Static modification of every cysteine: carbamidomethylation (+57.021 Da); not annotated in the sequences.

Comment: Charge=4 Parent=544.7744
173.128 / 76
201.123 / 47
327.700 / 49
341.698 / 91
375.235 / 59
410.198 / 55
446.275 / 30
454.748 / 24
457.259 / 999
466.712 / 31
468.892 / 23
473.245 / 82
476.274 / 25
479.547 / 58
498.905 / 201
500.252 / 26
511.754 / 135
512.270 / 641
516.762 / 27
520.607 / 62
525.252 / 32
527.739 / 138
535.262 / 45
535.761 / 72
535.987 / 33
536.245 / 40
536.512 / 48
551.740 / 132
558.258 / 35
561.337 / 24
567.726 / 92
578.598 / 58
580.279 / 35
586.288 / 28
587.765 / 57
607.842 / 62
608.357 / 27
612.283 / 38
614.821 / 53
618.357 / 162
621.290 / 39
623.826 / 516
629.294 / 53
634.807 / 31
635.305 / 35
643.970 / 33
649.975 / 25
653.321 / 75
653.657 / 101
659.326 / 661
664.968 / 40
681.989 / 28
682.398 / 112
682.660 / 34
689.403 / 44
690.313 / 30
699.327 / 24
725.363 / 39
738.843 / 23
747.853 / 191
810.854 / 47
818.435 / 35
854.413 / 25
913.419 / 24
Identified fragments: y4 (476.274) | y12++ (634.807) | y13++ +E (699.327) | y14++ +P (747.853) | y14+++ (498.905) | y18+++ (659.326) | b2 +SI (201.123) | b6++ (341.698) | b8++ +PE (454.748) | b13+++ (468.892) | y14-H2O++ (738.843) | a2 (173.128) | y12++ iso1 (635.305)
Hits:
1. SIERPVPENGHMGPAQTEVK, 90%
PTMs: none
Mass error: -2.6 ppm
Matched intensity: 23%
Bonds covered: 6 of 19
From protein: BTB/POZ domain-containing protein KCTD3 (Kctd3, Q8BFX3)
Position in protein: 680-699
Neutral mass: 2175.068 Da

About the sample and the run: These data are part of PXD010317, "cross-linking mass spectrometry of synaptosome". The sample was obtained from Mus musculus. Recorded for this sample: run type: fraction series; strain: C57BL/6; material: hippocampus; extract: synaptosome fraction; treatment: DSSO cross-linking; fraction: SCX fraction 17. enzyme=trypsin. Peptides were fragmented with CID and the spectra were recorded on LTQ Orbitrap Elite.